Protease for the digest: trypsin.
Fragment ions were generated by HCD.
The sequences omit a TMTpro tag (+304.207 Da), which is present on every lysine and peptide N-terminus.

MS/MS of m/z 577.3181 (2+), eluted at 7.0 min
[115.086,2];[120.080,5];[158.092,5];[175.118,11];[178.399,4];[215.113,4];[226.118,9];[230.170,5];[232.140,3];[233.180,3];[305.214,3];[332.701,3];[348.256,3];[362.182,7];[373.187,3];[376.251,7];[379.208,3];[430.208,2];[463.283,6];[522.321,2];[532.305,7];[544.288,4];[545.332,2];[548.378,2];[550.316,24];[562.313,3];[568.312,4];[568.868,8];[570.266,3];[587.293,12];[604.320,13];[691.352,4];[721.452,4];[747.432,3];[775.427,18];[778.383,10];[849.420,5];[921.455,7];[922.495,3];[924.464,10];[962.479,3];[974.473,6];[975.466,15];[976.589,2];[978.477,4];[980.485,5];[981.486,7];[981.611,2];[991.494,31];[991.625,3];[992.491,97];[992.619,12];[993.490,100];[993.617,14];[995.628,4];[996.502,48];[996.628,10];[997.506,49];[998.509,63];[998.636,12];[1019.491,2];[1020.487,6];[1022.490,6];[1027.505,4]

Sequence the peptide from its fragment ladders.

With a charge of 2+, the precursor at m/z 577.3181 amounts to 1152.622 Da as a neutral molecule.

The y ladder begins at 19.018 (water plus a proton) and is read from the C-terminus:
y1 175.118: +156.100 = R
y2 232.140: +57.022 = G
y3 379.208: +147.068 = F
y5 604.320: +225.112 = a gap that could be P + Q
y6 691.352: +87.032 = S
y7 778.383: +87.031 = S
From the last y ion up to MH+: 375.25 = A with the terminal +304.21

Reading the b ions from the N-terminus, with a proton (1.007) as the start:
b1 376.251: +375.244 = A with the terminal +304.21
b2 463.283: +87.032 = S
b3 550.316: +87.033 = S
b5 775.427: +225.111 = a gap that could be P + Q
b6 922.495: +147.068 = F
Step from the last b ion to MH+ less water: 213.12 = a gap that could be G + R, or N + V

Putting the steps together: ASS(225.111 Da)FGR. This is not a full sequence.

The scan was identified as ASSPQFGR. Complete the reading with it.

- PQ: calculated 225.111, observed 225.111
Whole peptide: calculated 1152.621 Da, measured 1152.622.

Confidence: 99%
Explained peaks: 120.08 F immonium | 158.09 y1-NH3+ | 175.12 y1+ | 215.11 y2-NH3+ | 232.14 y2+ | 305.21 whole tag | 348.26 a1+ | 362.18 y3-NH3+ | 373.19 PQF internal | 376.25 b1+ | 379.21 y3+ | 430.21 PQFG internal | 463.28 b2+ | 522.32 a3+ | 532.31 b3-H2O+ | 550.32 b3+ | 568.31 precursor-H2O++ | 587.29 y5-NH3+ | 604.32 y5+ | 691.35 y6+ | 747.43 a5+ | 775.43 b5+ | 778.38 y7+ | 922.50 b6+